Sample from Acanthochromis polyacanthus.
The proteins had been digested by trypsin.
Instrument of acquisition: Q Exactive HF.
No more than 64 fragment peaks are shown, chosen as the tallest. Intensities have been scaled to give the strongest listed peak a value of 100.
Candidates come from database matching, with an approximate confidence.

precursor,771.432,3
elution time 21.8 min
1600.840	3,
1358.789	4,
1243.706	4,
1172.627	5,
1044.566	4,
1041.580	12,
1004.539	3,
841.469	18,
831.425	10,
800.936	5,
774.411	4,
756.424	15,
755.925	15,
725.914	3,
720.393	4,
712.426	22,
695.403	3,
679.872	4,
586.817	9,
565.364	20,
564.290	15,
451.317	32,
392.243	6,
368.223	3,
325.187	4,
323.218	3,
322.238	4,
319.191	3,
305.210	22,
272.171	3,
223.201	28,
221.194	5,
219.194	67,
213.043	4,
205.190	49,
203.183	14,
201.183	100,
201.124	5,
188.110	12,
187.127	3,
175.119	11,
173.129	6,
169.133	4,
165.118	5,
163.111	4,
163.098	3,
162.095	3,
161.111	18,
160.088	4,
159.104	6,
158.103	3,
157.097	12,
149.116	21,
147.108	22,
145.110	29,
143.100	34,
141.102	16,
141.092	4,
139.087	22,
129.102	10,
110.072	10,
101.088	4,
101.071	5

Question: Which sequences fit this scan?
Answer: {"[iTRAQ8plex]-SGDRQPVQVSIEFNK[iTRAQ8plex]": "99%"}

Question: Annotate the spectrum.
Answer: 101.071 -> imm. Q; 305.210 -> intact tag; 325.187 -> internal QPV; 392.243 -> b1; 451.317 -> y1; 564.290 -> b3; 565.364 -> y2; 586.817 -> b8²⁺; 679.872 -> b10²⁺; 695.403 -> y3-NH3; 712.426 -> y3; 720.393 -> b4; 800.936 -> b12²⁺; 831.425 -> b5-NH3; 841.469 -> y4; 1041.580 -> y6; 1044.566 -> b7; 1172.627 -> b8; 1600.840 -> b12